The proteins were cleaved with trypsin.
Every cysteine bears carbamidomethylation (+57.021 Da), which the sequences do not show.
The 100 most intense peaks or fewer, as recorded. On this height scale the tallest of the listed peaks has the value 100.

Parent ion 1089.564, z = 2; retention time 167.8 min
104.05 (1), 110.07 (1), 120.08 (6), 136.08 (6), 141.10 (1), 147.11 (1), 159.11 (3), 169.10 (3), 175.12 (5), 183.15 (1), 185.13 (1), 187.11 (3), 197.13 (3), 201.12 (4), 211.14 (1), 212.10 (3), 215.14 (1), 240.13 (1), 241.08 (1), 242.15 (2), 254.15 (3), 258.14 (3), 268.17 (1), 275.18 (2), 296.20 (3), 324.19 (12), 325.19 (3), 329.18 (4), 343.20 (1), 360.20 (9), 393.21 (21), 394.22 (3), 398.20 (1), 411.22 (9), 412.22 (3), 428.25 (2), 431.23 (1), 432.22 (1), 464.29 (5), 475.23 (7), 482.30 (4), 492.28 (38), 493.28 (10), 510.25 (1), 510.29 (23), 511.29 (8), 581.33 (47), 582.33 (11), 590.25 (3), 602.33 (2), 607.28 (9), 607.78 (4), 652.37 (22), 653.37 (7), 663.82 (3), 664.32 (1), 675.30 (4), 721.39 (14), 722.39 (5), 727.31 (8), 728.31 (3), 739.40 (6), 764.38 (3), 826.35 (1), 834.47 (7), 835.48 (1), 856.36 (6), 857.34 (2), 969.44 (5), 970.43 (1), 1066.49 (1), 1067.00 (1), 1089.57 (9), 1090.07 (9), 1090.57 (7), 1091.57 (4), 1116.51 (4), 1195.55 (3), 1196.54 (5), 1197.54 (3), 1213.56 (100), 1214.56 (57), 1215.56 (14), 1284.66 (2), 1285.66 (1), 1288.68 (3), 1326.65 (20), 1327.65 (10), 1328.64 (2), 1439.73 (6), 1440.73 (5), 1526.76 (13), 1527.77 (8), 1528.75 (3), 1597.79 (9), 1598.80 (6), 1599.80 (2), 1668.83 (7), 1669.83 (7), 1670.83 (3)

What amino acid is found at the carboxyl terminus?
R, arginine.

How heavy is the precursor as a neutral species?
It comes to 2177.113 Da, via (m/z − 1.00728) × 2.

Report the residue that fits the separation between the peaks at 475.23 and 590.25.
Delta = 115.02; match: aspartate (D) (residue mass 115.03).

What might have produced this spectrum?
{"[Gln->pyro-Glu]-QIVSVAASLIPFLEHDDANR": "high"}

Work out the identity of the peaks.
imm H (110.07) | imm F (120.08) | VS-CO internal (159.11) | VS-H2O internal (169.10) | y1+ (175.12) | IP-CO internal (183.15) | VS internal (187.11) | a2+ (197.13) | SL internal (201.12) | IP internal (211.14) | SVA-H2O internal (240.13) | VAA internal (242.15) | SVA internal (258.14) | a3+ (296.20) | b3+ (324.19) | SVAA internal (329.18) | AASL internal (343.20) | y3+ (360.20) | b4-H2O+ (393.21) | b4-H2O+ isotope (394.22) | b4+ (411.22) | b4+ isotope (412.22) | y4+ (475.23) | a5+ (482.30) | b5-H2O+ (492.28) | b5-H2O+ isotope (493.28) | b5+ (510.29) | b5+ isotope (511.29) | b6+ (581.33) | b6+ isotope (582.33) | y5+ (590.25) | y10++ (607.28) | y10++ isotope (607.78) | b7+ (652.37) | b7+ isotope (653.37) | y11++ (663.82) | y11++ isotope (664.32) | b8-H2O+ (721.39) | b8-H2O+ isotope (722.39) | y6+ (727.31) | y6+ isotope (728.31) | b8+ (739.40) | b9-H2O+ (834.47) | b9-H2O+ isotope (835.48) | y7+ (856.36) | y8+ (969.44) | y8+ isotope (970.43) | y9+ (1116.51) | y10-H2O+ (1195.55) | y10-NH3+ (1196.54) | y10-NH3+ isotope (1197.54) | y10+ (1213.56) | y10+ isotope (1214.56) | y10+ 2nd isotope (1215.56) | y11+ (1326.65) | y11+ isotope (1327.65) | y11+ 2nd isotope (1328.64) | y12+ (1439.73) | y12+ isotope (1440.73) | y13+ (1526.76) | y13+ isotope (1527.77) | y14+ (1597.79) | y14+ isotope (1598.80) | y14+ 2nd isotope (1599.80) | y15+ (1668.83) | y15+ isotope (1669.83) | y15+ 2nd isotope (1670.83)

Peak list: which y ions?
y1, y3, y4, y5, y6, y7, y8, y9, y10, y11, y12, y13, y14 and y15.

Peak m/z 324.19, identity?
The peak at m/z 324.19 is b3+: the first 3 residues (QIV), charge 1+.